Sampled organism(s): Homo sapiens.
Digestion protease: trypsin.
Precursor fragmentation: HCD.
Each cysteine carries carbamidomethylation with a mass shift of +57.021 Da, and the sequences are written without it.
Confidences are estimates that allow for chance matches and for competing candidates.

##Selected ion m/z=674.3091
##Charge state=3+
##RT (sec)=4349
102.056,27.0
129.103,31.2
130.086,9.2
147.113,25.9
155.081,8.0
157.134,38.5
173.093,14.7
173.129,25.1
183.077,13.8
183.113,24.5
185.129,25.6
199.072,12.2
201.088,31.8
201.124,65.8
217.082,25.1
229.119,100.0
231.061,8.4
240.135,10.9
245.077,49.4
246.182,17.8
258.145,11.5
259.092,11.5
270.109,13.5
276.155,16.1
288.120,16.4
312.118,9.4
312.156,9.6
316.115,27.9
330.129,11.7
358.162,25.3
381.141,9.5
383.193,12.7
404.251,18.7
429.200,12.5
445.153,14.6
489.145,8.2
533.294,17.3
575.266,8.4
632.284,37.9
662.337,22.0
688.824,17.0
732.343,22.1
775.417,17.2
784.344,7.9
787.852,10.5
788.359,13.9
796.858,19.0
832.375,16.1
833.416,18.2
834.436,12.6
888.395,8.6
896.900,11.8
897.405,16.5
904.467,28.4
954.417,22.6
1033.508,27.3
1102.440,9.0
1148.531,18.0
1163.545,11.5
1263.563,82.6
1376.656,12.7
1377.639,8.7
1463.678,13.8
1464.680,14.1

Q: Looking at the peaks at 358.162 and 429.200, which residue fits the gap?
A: The gap is 71.038, which matches alanine (A), residue mass 71.037.

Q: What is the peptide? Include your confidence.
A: IDEAESLN[+0.9840]DEELEEKEK (99%)

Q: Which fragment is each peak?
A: 147.113 y1+, 276.155 y2+, 404.251 y3+, 533.294 y4+, 662.337 y5+, 775.417 y6+, 904.467 y7+, 1033.508 y8+, 1148.531 y9+, 1263.563 y10+, 632.284 y10++, 1376.656 y11+, 688.824 y11++, 1463.678 y12+, 732.343 y12++, 796.858 y13++, 832.375 y14++, 896.900 y15++, 954.417 y16++, 229.119 b2+, 358.162 b3+, 429.200 b4+, 129.103 y1-H2O+, 130.086 y1-NH3+, 258.145 y2-H2O+, 787.852 y13-H2O++, 788.359 y13-NH3++, 888.395 y15-NH3++, 201.124 a2+, 173.093 EA-CO internal, 183.077 EA-H2O internal, 199.072 ES-H2O internal, 201.088 EA internal, 217.082 ES internal, 231.061 N[+0.9840]D internal, 245.077 DE internal, 259.092 EE internal, 270.109 AES-H2O internal, 288.120 AES internal, 312.118 EAE-H2O internal, 316.115 DEA internal, 330.129 EAE internal, 489.145 N[+0.9840]DEE internal, 102.056 Imm-E, 897.405 y15++ isotope, 1464.680 y12+ isotope

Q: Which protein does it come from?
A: SWI/SNF-related matrix-associated actin-dependent regulator of chromatin subfamily A member 5 (SMARCA5, O60264), residues 820 to 836.